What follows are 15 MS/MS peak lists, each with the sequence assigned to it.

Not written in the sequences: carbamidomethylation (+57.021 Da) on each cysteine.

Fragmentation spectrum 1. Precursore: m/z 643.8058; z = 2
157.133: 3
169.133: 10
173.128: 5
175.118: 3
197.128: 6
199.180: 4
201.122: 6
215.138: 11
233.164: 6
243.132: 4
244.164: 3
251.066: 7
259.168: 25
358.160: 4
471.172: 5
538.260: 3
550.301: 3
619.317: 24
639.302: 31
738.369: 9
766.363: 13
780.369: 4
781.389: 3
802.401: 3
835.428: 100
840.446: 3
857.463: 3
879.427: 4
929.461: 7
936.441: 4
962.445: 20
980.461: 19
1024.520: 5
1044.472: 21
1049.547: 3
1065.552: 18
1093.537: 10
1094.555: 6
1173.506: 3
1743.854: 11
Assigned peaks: 175.118: y1+ | 215.138: a2+ | 243.132: b2+ | 358.160: b3+ | 619.317: y5+ | 1044.472: y8+ | 1173.506: y9+
Match: IEDYFPEFAR
Estimated confidence: very strong
Close rivals: none

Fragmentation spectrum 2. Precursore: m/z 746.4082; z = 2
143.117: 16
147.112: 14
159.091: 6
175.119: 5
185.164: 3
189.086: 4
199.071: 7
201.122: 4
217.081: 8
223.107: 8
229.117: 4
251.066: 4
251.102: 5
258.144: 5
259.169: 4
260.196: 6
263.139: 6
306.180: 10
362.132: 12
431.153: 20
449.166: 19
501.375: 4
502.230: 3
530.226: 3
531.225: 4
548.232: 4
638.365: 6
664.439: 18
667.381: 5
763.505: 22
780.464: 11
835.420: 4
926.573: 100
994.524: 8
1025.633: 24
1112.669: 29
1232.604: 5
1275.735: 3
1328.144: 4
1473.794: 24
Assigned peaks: 147.112: y1+ | 189.086: a2+ | 199.071: b2-H2O+ | 217.081: b2+ | 260.196: y2+ | 362.132: b3-H2O+ | 449.166: b4-H2O+ | 638.365: y10++ | 1025.633: y8+ | 1112.669: y9+ | 1232.604: b10+ | 1275.735: y10+
Match: ESYSIYVYKVLK
Estimated confidence: strong
Close rivals: none

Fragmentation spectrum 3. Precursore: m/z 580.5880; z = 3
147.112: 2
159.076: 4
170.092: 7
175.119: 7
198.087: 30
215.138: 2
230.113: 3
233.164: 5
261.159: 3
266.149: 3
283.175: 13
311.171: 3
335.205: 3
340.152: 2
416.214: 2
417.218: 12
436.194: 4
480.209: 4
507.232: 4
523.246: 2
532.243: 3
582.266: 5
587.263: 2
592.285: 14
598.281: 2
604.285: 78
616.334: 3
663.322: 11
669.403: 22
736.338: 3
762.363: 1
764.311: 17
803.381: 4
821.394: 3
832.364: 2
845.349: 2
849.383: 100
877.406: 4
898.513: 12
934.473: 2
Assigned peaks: 159.076: b2+ | 175.119: y1+ | 436.194: y3+ | 507.232: y4+ | 587.263: y5-NH3+ | 598.281: b7-H2O+ | 604.285: y5+ | 764.311: y6+ | 845.349: b9-H2O+ | 877.406: y7+
Match: SADGLTASCLCPATCR
Estimated confidence: strong
Close rivals: none

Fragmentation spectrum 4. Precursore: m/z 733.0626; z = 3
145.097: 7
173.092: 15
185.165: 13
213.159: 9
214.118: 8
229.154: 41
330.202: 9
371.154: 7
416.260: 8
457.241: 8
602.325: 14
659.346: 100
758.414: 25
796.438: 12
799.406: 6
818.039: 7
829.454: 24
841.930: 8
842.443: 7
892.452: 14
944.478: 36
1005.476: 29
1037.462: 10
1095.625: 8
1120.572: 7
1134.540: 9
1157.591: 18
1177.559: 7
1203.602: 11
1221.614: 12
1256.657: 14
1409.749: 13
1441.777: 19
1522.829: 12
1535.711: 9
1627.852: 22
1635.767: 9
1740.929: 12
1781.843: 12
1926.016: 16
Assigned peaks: 145.097: a2+ | 173.092: b2+ | 214.118: int. VN | 416.260: y4+ | 457.241: b5+ | 602.325: y6+ | 659.346: y7+ | 758.414: y8+ | 829.454: y9+ | 944.478: y10+ | 1157.591: y12+ | 1256.657: y13+ | 1441.777: y15+ | 1627.852: y16+ | 1740.929: y17+ | 1926.016: y19+
Match: TAVNALWGKVNVDAVGGEALGR
Estimated confidence: very strong
Close rivals: none

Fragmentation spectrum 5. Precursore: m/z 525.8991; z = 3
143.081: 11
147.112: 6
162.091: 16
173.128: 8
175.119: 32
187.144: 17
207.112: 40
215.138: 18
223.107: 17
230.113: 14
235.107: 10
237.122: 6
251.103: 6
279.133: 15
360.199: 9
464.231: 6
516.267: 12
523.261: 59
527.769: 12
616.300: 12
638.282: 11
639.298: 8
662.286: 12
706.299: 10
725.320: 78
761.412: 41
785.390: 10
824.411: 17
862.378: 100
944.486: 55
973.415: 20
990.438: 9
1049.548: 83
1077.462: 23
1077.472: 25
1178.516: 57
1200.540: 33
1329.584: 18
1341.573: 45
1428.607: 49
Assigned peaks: 175.119: y1+ | 207.112: a2+ | 223.107: int. SY-CO | 235.107: b2+ | 251.103: int. SY | 360.199: y3+ | 523.261: y4+ | 638.282: y5+ | 662.286: y11-H2O++ | 706.299: y12-NH3++ | 725.320: y6+ | 862.378: y7+ | 973.415: y8-NH3+ | 990.438: y8+ | 1077.472: y9+ | 1178.516: y10+ | 1341.573: y11+ | 1428.607: y12+
Match: FSYTSQHSDYGQR
Estimated confidence: very strong
Close rivals: none

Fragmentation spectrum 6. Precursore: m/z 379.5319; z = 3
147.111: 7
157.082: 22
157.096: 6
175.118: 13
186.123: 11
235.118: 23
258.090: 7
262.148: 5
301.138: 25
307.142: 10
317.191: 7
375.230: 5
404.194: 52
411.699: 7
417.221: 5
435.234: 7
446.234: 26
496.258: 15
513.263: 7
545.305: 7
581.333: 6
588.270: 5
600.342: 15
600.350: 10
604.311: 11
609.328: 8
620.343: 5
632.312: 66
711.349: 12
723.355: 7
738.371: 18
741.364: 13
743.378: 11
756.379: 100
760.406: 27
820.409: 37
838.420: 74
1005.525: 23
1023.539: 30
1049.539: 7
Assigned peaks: 157.096: a2+ | 175.118: y1+ | 262.148: y2+ | 496.258: y4+ | 513.263: b5+ | 711.349: y6+ | 738.371: b7+ | 1049.539: y9+
Match: SPLQSQPHSR
Estimated confidence: strong
Close rivals: none

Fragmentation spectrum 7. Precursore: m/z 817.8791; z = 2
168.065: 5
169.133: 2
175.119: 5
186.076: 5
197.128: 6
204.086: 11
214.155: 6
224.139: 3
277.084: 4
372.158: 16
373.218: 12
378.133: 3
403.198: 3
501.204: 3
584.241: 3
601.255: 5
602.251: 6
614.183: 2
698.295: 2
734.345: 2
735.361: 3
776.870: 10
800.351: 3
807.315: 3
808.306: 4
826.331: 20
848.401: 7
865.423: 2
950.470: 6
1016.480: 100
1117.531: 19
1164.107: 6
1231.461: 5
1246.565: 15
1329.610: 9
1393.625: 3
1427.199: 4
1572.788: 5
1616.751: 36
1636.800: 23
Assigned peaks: 175.119: y1+ | 214.155: a2+ | 224.139: b2-H2O+ | 277.084: int. M[Oxidation]E | 372.158: b3-NH3+ | 373.218: y3+ | 378.133: int. M[Oxidation]ET | 501.204: b4-NH3+ | 601.255: b5-H2O+ | 602.251: b5-NH3+ | 734.345: y6+ | 848.401: y7+ | 1016.480: y9+ | 1117.531: y10+ | 1246.565: y11+ | 1329.610: y12-CH4SO+ | 1393.625: y12+
Match: QLM[Oxidation]ETPANEMTPTR
Estimated confidence: very strong
Close rivals: none

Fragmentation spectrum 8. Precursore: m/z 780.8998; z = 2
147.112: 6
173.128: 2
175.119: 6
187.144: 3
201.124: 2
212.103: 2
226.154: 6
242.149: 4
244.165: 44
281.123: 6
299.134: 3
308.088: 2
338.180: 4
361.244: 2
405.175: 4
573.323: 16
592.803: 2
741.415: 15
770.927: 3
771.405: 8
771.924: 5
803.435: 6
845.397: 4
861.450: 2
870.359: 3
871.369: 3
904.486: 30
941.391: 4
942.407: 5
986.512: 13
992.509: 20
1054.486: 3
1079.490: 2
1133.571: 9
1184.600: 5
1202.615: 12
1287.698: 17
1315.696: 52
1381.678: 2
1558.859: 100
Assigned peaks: 147.112: y1+ | 361.244: y3+ | 573.323: y5+ | 741.415: y7+ | 986.512: y10+ | 1133.571: y11+
Match: ADLQFSSAPAPDTLK
Estimated confidence: strong
Close rivals: none

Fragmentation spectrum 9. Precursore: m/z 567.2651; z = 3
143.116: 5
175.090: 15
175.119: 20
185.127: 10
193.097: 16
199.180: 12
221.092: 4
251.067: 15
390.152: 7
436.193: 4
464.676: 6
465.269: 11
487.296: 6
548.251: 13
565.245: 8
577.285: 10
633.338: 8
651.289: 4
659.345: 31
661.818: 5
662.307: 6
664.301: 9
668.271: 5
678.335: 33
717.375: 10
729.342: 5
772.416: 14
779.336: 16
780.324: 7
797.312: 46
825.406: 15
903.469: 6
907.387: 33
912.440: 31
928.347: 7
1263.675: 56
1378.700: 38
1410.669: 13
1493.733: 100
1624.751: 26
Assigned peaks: 175.119: y1+ | 390.152: b7-H2O++ | 464.676: b8++ | 487.296: y4+ | 659.345: y6+ | 668.271: b6+ | 772.416: y7+ | 797.312: b7+ | 903.469: y8+ | 928.347: b8+
Match: DRGHDSEMIGDLQAR
Estimated confidence: strong
Close rivals: none

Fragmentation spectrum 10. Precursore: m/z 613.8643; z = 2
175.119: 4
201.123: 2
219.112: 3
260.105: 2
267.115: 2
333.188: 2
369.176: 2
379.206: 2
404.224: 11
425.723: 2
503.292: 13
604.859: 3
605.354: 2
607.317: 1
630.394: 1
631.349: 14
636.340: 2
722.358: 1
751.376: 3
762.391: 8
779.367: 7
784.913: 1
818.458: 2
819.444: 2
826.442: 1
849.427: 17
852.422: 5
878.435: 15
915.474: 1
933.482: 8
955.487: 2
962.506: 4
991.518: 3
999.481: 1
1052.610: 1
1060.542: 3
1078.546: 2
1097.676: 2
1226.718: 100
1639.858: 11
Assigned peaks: 175.119: y1+ | 604.859: prec-H2O++ | 605.354: prec-NH3++ | 826.442: b7+ | 1052.610: b9+ | 1097.676: y9+ | 1226.718: prec+
Match: ELALRNELIR
Estimated confidence: strong
Close rivals: none

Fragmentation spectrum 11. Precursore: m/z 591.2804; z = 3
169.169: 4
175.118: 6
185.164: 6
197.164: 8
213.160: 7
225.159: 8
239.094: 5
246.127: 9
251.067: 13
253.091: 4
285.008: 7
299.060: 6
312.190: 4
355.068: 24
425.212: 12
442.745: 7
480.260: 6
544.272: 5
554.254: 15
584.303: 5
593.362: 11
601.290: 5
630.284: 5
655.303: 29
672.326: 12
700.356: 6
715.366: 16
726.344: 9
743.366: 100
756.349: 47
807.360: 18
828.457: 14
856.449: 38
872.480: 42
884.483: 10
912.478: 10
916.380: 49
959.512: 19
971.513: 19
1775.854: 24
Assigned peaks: 175.118: y1+ | 425.212: y3+ | 554.254: y4+ | 601.290: b5+ | 655.303: y5+ | 672.326: b6+ | 715.366: a7+ | 726.344: b7-NH3+ | 743.366: b7+ | 756.349: y6+ | 828.457: a8+ | 856.449: b8+ | 916.380: y7+
Match: ITRDDAAICTTEYSR
Estimated confidence: very strong
Close rivals: none

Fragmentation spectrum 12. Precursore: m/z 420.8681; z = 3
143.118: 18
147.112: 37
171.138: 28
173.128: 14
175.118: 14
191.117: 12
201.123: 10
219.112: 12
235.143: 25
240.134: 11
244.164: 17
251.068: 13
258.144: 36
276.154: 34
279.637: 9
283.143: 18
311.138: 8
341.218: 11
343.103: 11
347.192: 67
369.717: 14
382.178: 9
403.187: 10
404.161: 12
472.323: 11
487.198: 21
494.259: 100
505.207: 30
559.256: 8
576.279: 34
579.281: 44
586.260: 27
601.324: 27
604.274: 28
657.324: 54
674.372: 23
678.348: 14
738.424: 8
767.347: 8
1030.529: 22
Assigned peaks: 147.112: y1+ | 173.128: int. TV-CO | 191.117: int. FA-CO | 201.123: int. TV | 219.112: int. FA | 258.144: y2-H2O+ | 276.154: y2+ | 283.143: int. YF-CO | 311.138: int. YF | 347.192: y3+ | 382.178: int. YFA | 404.161: b3+ | 487.198: b4-H2O+ | 494.259: y4+ | 505.207: b4+ | 576.279: a5+ | 586.260: b5-H2O+ | 604.274: b5+ | 657.324: y5+ | 767.347: b6+
Match: CDKTVYFAEK
Estimated confidence: very strong
Close rivals: none

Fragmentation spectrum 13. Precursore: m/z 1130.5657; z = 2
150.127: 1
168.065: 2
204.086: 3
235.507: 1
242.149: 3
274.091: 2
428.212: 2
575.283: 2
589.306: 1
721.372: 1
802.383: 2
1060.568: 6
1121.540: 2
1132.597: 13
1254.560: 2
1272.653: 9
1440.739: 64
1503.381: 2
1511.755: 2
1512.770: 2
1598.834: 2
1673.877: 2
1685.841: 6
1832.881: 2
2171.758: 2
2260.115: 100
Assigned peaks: 242.149: int. LQ | 428.212: b4+ | 575.283: b5+ | 589.306: y5+ | 802.383: b8-H2O+ | 1060.568: y9+ | 1121.540: prec-H2O++ | 1272.653: y11+ | 1440.739: y13+ | 1511.755: y14+ | 1512.770: y14+ iso1 | 1598.834: y15+ | 1685.841: y16+ | 1832.881: y17+ | 2260.115: prec+
Match: ADLQFSSAPAPDTLKESQAQR
Estimated confidence: strong
Close rivals: none

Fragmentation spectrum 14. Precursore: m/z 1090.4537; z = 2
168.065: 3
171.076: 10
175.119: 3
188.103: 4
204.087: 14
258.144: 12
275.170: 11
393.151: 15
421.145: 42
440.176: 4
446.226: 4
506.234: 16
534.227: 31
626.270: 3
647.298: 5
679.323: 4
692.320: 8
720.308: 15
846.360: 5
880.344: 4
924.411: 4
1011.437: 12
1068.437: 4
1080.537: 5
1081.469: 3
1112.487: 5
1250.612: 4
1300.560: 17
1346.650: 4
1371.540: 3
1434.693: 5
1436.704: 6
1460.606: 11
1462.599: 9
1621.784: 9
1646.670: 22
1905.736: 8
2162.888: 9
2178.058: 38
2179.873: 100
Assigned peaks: 258.144: y2-NH3+ | 275.170: y2+ | 393.151: a4+ | 421.145: b4+ | 506.234: a5+ | 534.227: b5+ | 647.298: y5+ | 720.308: b6+ | 880.344: b7+ | 924.411: y7+ | 1011.437: y8+ | 1068.437: b9+ | 1112.487: y9+ | 1300.560: y11+ | 1460.606: y12+ | 1646.670: y13+ | 1905.736: b16+
Match: [Gln->pyro-Glu]-QDGHLWCSTTSNYEQDQK
Estimated confidence: very strong
Close rivals: none

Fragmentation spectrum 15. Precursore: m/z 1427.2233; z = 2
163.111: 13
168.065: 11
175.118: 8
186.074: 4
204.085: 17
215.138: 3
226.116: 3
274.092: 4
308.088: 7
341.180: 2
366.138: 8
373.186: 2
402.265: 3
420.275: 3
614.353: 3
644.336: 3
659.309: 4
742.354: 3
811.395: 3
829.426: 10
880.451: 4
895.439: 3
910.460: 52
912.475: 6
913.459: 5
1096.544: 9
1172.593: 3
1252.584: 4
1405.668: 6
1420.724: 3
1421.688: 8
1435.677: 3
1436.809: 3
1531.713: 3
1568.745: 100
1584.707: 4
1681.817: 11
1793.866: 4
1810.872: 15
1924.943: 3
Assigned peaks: 215.138: int. IT | 226.116: int. PQ | 373.186: int. CIV | 644.336: b6+ | 829.426: b8+ | 910.460: y7+ | 1096.544: y8+ | 1172.593: b11+ | 1568.745: y12+ | 1681.817: y13+ | 1793.866: y14-NH3+ | 1810.872: y14+
Match: GITCIVNATIEIPNFNWPQFEYVK
Estimated confidence: strong
Close rivals: none

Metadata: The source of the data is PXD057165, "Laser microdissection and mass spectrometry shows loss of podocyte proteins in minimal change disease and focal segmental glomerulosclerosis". The material is from Homo sapiens. The digesting enzyme was trypsin. Spectrometer: Q Exactive.